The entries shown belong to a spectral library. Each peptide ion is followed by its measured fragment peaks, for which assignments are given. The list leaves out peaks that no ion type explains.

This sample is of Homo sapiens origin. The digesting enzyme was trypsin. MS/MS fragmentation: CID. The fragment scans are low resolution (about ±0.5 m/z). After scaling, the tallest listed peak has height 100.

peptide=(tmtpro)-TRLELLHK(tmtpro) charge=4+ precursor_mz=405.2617
294.64 ... 28 [y2^2]
390.01 ... 22 [b7^3]
451.30 ... 65 [y1]
452.28 ... 10 [y1+i]
459.25 ... 18 [b5^2]
515.80 ... 100 [b6^2]
588.36 ... 7 [y2]
589.28 ... 3 [y2+i]
Probability: 0.95

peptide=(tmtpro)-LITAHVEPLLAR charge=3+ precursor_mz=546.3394
418.39 ... 6 [b1]
420.82 ... 100 [b5^2]
467.85 ... 30 [y8^2]
470.33 ... 45 [b6^2]
472.43 ... 3 [y4]
534.86 ... 62 [b7^2]
569.40 ... 82 [y5]
570.38 ... 22 [y5+i]
583.53 ... 3 [b8^2]
614.41 ... 7 [b3-H2O]
632.44 ... 14 [b3]
633.37 ... 3 [b3+i]
639.90 ... 5 [b9^2]
685.45 ... 15 [b4-H2O]
686.44 ... 4 [b4-H2O+i]
696.43 ... 5 [b10^2]
698.41 ... 86 [y6]
699.37 ... 29 [y6+i]
703.45 ... 84 [b4]
704.43 ... 23 [b4+i]
797.51 ... 65 [y7]
798.45 ... 25 [y7+i]
840.52 ... 4 [b5]
934.52 ... 7 [y8]
935.49 ... 4 [y8+i]
Probability: 0.99

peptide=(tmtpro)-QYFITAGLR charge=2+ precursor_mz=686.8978
433.24 ... 19 [b1]
517.26 ... 11 [y5]
596.27 ... 16 [b2]
597.34 ... 7 [b2+i]
630.22 ... 11 [y6]
678.05 ... 100 [p-H2O^2]
743.33 ... 21 [b3]
777.42 ... 15 [y7]
856.41 ... 22 [b4]
940.42 ... 41 [y8]
941.55 ... 8 [y8+i]
957.43 ... 9 [b5]
1028.54 ... 7 [b6]
1085.54 ... 13 [b7]
1198.57 ... 14 [b8]
1199.60 ... 10 [b8+i]
Probability: 0.99